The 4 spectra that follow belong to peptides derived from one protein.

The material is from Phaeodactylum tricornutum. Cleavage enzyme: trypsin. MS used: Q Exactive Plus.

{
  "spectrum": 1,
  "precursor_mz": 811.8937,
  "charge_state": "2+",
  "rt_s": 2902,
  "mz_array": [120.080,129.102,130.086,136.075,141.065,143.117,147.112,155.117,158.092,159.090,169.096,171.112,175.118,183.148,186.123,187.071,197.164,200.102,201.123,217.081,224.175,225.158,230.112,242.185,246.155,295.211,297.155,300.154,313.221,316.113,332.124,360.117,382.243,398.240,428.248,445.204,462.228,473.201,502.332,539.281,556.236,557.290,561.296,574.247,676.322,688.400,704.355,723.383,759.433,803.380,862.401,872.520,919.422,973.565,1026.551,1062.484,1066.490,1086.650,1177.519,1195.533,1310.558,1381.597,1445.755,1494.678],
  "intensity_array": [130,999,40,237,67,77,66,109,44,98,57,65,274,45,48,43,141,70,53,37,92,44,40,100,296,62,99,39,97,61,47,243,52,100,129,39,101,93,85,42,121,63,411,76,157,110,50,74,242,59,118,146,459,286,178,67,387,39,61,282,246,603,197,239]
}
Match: KLADEFGWDVSEAR (prob. 99%)
Assignments:
- y12, 1381.60
- y8, 919.42
- y5, 561.30
- y9, 1066.49
- y2, 246.16
- y10, 1195.53
- y1, 175.12
- y11, 1310.56
- y13, 1494.68
- y6, 676.32
- imm(F), 120.08
- b4, 428.25
- y7, 862.40
- y4, 462.23
- b2, 242.19
- imm(W), 159.09
- b3, 313.22
- b2-H2O, 224.18
- b9, 1062.48
- b5, 557.29
- b3-H2O, 295.21
- ADE internal, 316.11
- y10-H2O, 1177.52
- precursor-NH3^2+, 803.38
- b6, 704.36
- b2-NH3, 225.16
- y1-NH3, 158.09
- AD internal, 187.07
- b5-H2O, 539.28
- LAD internal, 300.15
- y4-NH3, 445.20
- SE internal, 217.08

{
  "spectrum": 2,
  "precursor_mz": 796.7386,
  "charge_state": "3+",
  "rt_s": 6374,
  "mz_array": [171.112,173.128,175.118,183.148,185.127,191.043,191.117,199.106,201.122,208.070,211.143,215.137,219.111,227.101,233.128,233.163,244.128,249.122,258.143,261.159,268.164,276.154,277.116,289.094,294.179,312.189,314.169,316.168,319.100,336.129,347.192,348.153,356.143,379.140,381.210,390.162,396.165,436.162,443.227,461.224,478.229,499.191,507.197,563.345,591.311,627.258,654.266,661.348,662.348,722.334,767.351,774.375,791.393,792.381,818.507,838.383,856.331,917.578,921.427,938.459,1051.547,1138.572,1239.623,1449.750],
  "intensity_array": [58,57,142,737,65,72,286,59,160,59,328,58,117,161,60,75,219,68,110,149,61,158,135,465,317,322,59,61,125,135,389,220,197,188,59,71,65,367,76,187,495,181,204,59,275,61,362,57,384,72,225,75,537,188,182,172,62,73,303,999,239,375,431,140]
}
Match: AFC[Carbamidomethyl]QFIATPITSLFEAIMAEK (prob. 99%)
Assignments:
- y8, 938.46
- PI-CO internal, 183.15
- y7, 791.39
- y4, 478.23
- C[Carbamidomethyl]Q internal, 289.09
- y11, 1239.62
- y3, 347.19
- y6, 662.35
- y10, 1138.57
- FC[Carbamidomethyl]Q internal, 436.16
- b5, 654.27
- PI internal, 211.14
- TPI internal, 312.19
- TPI-H2O internal, 294.18
- b8-H2O, 921.43
- a2, 191.12
- y5, 591.31
- y9, 1051.55
- b6, 767.35
- FEA internal, 348.15
- b4, 507.20
- b3, 379.14
- y8-NH3^2+, 461.22
- b7, 838.38
- SL internal, 201.12
- y2, 276.15
- FI internal, 261.16
- y13, 1449.75
- FE internal, 277.12
- b2, 219.11
- y2-H2O, 258.14
- y7-NH3, 774.38
- FI-CO internal, 233.16
- FE-CO internal, 249.12
- IA internal, 185.13
- AIM internal, 316.17
- TP internal, 199.11
- EAI internal, 314.17
- IT internal, 215.14
- TP-CO internal, 171.11
- SL-CO internal, 173.13

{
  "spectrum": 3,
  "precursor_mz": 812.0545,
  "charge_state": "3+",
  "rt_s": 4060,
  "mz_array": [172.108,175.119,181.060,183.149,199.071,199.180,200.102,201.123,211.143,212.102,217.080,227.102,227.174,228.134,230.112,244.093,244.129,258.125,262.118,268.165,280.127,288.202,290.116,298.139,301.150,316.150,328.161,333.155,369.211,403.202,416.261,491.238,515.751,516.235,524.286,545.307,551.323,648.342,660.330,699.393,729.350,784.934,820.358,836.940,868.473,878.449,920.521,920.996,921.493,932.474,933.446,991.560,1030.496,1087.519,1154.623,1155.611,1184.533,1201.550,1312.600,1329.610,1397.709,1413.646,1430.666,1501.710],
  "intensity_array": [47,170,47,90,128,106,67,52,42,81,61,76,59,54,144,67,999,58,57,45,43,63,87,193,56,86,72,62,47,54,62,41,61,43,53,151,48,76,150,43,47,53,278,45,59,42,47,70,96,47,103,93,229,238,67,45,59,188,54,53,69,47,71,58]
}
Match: ESVVGGFAWATQNGPLC[Carbamidomethyl]DEQLR (prob. 99%)
Assignments:
- y6, 820.36
- y9, 1087.52
- y8, 1030.50
- b3-H2O, 298.14
- y10, 1201.55
- y1, 175.12
- y4, 545.31
- y5, 660.33
- TQ internal, 230.11
- b2-H2O, 199.07
- b9, 933.45
- PL-CO internal, 183.15
- b3, 316.15
- TQ-H2O internal, 212.10
- y12, 1430.67
- y2, 288.20
- GGFA internal, 333.16
- y3, 416.26
- y8^2+, 515.75
- b2, 217.08
- y10-NH3, 1184.53
- AW internal, 258.13
- b15, 1501.71
- GGF internal, 262.12
- ATQ internal, 301.15
- y11-NH3, 1312.60
- y11, 1329.61
- b8-H2O, 729.35
- y12-NH3, 1413.65
- GPL internal, 268.17
- PL internal, 211.14

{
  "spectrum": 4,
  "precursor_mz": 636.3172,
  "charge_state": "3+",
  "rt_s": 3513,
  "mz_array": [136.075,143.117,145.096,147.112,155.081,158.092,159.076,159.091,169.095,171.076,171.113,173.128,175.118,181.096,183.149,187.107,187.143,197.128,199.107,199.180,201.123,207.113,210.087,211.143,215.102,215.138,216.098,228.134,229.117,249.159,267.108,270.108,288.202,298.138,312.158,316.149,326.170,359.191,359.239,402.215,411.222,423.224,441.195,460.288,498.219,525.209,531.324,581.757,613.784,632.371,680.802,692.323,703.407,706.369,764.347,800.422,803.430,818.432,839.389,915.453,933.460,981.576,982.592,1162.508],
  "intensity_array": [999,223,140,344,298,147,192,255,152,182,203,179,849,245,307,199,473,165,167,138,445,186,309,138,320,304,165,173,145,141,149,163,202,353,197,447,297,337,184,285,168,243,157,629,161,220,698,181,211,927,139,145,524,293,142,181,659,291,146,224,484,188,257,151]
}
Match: VDTLYDGPLDDATATAIR (prob. 99%)
Assignments:
- imm(Y), 136.08
- y6, 632.37
- y1, 175.12
- y5, 531.32
- y4, 460.29
- y7, 703.41
- y9, 933.46
- TL-CO internal, 187.14
- b3, 316.15
- LD-CO internal, 201.12
- b3-H2O, 298.14
- b2, 215.10
- PL-CO internal, 183.15
- TL internal, 215.14
- GP internal, 155.08
- PLD internal, 326.17
- y8, 818.43
- y9-H2O, 915.45
- y2, 288.20
- a2, 187.11
- y3, 359.24
- y8-H2O, 800.42
- b4-H2O, 411.22
- TL-H2O internal, 197.13
- DGP internal, 270.11
- PLDD internal, 441.20
- y1-NH3, 158.09
- LD internal, 229.12
- b7, 764.35
- PL internal, 211.14

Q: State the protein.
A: Tr-type G domain-containing protein (PTTT1_LOCUS10886, A0A8J9X1A3).

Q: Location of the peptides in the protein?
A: AFCQFIATPITSLFEAIMAEK (177-197), VDTLYDGPLDDATATAIR (258-275), KLADEFGWDVSEAR (525-538), ESVVGGFAWATQNGPLCDEQLR (568-589).

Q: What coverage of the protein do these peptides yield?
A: 75 of 749 residues covered (10%).